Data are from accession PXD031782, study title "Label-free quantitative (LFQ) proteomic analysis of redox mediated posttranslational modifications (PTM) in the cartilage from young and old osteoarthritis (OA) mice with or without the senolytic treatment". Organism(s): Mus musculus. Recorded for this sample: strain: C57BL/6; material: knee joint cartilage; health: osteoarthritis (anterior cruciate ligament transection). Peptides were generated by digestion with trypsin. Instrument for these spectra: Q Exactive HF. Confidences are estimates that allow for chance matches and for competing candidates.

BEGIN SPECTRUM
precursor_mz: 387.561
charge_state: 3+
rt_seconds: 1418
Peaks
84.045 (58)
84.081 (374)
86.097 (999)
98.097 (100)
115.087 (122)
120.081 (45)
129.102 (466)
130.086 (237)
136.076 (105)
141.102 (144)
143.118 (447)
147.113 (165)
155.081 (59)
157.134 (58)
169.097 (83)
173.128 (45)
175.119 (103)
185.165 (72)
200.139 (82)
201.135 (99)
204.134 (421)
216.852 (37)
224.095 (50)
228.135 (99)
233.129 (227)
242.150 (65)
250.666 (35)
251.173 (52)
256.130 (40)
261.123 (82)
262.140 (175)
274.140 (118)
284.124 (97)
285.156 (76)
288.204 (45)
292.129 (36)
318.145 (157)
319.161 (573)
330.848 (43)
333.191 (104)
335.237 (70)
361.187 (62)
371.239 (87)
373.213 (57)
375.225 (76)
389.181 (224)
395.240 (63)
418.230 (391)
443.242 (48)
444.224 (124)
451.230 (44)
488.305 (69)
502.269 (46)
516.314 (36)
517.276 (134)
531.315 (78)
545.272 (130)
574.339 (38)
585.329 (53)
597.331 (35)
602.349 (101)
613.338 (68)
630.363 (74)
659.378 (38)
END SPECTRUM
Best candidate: LKPYGALVD[Carbamidomethyl]K, probability 75%
Fragment ions: 84.081 is imm K-NH3; 86.097 is imm L/I; 129.102 is y1-H2O; 130.086 is y1-NH3; 136.076 is imm Y; 147.113 is y1; 242.150 is internal-GAL; 292.129 is internal-YGA; 318.145 is internal-PYG; 319.161 is y2; 389.181 is internal-PYGA; 418.230 is y3; 502.269 is internal-PYGAL; 531.315 is y4; 585.329 is y5-NH3; 602.349 is y5; 613.338 is b6-NH3; 630.363 is b6; 659.378 is y6